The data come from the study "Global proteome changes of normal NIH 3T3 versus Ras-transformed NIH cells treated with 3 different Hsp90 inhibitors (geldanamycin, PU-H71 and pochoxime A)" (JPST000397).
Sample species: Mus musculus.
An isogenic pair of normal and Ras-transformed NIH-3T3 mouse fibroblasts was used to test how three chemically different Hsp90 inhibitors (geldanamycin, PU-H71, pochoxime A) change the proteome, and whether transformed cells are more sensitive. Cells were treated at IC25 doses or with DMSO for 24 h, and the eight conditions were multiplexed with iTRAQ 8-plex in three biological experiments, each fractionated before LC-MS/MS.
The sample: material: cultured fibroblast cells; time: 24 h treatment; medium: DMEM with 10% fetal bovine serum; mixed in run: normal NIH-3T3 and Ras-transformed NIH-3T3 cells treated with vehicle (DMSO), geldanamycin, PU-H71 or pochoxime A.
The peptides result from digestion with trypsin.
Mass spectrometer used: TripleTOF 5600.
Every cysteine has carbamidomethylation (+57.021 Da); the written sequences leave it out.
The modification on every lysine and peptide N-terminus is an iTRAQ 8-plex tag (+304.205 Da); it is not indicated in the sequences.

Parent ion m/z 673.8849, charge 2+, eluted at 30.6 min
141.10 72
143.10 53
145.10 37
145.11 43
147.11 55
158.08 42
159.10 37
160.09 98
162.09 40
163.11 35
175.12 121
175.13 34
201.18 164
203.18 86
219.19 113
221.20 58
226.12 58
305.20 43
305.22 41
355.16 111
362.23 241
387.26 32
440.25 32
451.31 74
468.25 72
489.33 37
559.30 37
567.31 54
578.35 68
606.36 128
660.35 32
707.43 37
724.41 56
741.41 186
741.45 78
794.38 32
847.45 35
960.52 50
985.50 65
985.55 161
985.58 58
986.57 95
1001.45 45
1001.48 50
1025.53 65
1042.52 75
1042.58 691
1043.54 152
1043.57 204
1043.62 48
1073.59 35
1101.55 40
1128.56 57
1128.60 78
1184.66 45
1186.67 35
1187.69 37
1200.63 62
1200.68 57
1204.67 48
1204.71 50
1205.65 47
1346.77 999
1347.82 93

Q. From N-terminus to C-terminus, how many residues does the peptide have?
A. Number of residues: 9.

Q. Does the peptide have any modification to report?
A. No reportable modification.

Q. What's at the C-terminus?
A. That is arginine (R).

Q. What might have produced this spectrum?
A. GPFPQELVR
How sure: 0.99

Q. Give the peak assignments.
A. 175.12 (y1) | 362.23 (b1) | 387.26 (y3) | 578.35 (a3) | 606.36 (b3) | 724.41 (y6-NH3) | 741.41 (y6) | 960.52 (b6) | 985.55 (y8) | 1073.59 (b7) | 1346.77 (precursor)

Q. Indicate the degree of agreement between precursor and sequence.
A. Referenced to the computed m/z of 673.8903, the error is -8.0 ppm.

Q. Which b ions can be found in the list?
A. b1, b3, b6 and b7.

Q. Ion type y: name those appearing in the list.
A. y1, y3, y6 and y8.